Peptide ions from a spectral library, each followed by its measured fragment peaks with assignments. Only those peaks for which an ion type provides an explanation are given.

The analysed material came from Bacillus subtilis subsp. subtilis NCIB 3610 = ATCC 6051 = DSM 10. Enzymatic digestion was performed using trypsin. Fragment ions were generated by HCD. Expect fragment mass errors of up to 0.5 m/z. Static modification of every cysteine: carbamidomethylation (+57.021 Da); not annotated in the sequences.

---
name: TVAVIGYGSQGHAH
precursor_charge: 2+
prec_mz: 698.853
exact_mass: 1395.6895
Mz: [201.15, 227.16, 254.12, 272.15, 343.16, 353.10, 364.09, 371.30, 421.13, 456.40, 466.28, 541.41, 598.81, 690.00, 693.21, 694.12, 856.37, 857.29, 913.34, 914.31, 1026.34, 1196.56]
rel_int: [61, 8, 6, 100, 24, 7, 9, 37, 13, 7, 9, 9, 13, 9, 33, 10, 16, 6, 73, 25, 38, 14]
ann: ["b(2)", "y(2)", "b(3)-H2O", "b(3)", "a(4)", "b(4)-H2O", "y(3)", "b(4)", "y(4)", "a(5)", "b(5)-H2O", "b(6)", "y(12) 2+", "precursor-H2O 2+", "y(7)", "y(7) iso1", "y(8)", "y(8) iso1", "y(9)", "y(9) iso1", "y(10)", "y(12)"]
Confidence: 0.99